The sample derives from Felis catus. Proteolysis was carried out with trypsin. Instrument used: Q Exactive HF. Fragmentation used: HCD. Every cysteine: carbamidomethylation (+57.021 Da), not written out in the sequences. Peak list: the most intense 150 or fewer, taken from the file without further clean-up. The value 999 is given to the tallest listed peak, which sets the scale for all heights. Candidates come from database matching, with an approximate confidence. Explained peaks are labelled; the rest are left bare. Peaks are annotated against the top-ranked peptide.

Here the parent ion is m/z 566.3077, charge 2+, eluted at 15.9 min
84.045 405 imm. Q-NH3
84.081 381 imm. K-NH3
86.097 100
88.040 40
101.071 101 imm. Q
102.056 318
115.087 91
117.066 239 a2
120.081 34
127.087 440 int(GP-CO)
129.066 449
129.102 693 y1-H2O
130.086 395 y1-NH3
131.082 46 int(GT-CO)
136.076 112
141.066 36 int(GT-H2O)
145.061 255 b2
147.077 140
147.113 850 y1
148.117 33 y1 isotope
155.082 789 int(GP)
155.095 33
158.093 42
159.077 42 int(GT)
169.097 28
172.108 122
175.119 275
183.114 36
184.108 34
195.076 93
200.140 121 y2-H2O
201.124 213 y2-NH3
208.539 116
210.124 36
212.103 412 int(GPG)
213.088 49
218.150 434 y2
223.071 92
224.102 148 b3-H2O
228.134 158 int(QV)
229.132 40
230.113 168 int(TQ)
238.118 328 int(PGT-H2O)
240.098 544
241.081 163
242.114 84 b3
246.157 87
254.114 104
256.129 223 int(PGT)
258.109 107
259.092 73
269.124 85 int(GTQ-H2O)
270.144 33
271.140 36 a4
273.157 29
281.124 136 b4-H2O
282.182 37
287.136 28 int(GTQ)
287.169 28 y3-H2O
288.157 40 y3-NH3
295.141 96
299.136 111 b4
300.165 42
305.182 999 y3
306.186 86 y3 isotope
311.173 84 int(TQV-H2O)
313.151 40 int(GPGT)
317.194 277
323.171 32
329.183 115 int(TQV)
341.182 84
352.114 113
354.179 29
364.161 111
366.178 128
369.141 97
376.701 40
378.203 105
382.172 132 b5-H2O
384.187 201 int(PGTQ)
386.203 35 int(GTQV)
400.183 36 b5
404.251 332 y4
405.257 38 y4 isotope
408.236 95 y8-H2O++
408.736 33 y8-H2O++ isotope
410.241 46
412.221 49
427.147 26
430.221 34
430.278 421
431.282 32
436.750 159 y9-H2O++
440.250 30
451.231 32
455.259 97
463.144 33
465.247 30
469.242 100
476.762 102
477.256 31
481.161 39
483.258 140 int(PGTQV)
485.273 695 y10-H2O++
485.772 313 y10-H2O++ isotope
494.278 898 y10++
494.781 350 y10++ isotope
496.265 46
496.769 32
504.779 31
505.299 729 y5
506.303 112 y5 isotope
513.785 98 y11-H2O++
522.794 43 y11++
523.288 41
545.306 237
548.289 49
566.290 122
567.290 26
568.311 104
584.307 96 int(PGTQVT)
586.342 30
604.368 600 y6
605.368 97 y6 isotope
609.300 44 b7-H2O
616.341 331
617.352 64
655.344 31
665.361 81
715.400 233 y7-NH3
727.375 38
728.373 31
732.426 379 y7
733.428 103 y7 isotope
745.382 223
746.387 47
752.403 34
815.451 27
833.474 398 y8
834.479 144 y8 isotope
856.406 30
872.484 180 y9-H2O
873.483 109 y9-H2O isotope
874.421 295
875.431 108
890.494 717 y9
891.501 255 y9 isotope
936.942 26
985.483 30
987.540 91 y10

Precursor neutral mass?
It comes to 1130.601 Da, via (m/z − 1.00728) × 2.

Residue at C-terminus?
K, that is, lysine.

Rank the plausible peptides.
SGPGTQVTVSAK (prob. 99%)

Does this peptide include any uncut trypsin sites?
None present.

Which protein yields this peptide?
Ig-like domain-containing protein (SIRPA, A0ABI8ALJ4), residues 136 to 147.